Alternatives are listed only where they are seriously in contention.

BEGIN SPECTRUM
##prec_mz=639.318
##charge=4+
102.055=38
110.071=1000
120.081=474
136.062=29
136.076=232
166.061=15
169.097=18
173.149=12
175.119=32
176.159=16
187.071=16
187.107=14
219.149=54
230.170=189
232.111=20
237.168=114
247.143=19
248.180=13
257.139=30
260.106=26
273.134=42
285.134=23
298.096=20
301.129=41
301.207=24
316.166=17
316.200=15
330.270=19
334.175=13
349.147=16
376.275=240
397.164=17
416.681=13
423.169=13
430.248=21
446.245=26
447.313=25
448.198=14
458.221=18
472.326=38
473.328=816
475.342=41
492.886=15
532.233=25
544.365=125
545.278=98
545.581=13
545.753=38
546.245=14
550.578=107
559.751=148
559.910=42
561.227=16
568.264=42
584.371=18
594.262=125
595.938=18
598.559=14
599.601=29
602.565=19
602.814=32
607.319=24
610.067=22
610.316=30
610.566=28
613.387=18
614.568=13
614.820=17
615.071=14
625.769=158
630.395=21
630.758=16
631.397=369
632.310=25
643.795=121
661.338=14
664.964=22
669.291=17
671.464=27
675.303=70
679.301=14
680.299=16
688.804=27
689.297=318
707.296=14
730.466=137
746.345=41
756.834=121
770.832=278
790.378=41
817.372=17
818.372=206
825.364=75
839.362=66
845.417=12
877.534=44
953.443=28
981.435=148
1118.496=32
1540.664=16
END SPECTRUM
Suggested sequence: (+229.16)-AEDSGEYHC(+57.02)VYHFVSAPK(+229.16) - firm
Explained intensity: 77%
Bond coverage: 15 of 17
From protein: Neuroplastin (Nptn, P97546)
Protein positions: 209-226
Measured neutral mass: 2553.243 Da
Order not shown by the fragments: G5-E6, C9-V10
Matched peaks:
ion	m/z
Imm-H	110.071
y2	473.328
Imm-F	120.081
y4	631.397
b10^2	689.297
b11^2	770.832
y1	376.275
Imm-Y	136.076
b6	818.372
intact tag	230.170
b8^2	559.751
b7	981.435
y5	730.466
y3	544.365
y2^2	237.168
b3	545.278
b12^2	839.362
int. FV-CO	219.149
y6	877.534
b12^3	559.910
int. YH-CO	273.134
int. YH	301.129
a6	790.378
Imm-E	102.055
b8	1118.496
int. HF-CO	257.139
a7	953.443
int. C(+57.02)V	260.106
b4	632.310
b1	301.207
int. HF	285.134
b2	430.248
int. HC(+57.02)	298.096
int. C(+57.02)V-CO	232.111
int. FV	247.143
int. AP	169.097
y4-H2O	613.387
int. FVS-H2O	316.166
int. HC(+57.02)V	397.164
b9-H2O^2	630.758
b11	1540.664
b10-H2O^2	680.299
int. GE	187.071
y4^2	316.200
int. VS	187.107
int. YHF	448.198
int. FVS	334.175
int. C(+57.02)VY	423.169

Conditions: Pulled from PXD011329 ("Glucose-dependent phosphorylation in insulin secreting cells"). The sample derives from Rattus norvegicus. Sample details: strain: INS-1E; material: cell lysate; medium: Krebs-Ringer bicarbonate HEPES buffer; extract: TiO2 phosphopeptide-enriched; multiplexed conditions: high glucose 16.7 mM and low glucose 2.5 mM at 5, 30 and 60 min. The digest was prepared with trypsin. Recorded on LTQ Orbitrap Elite.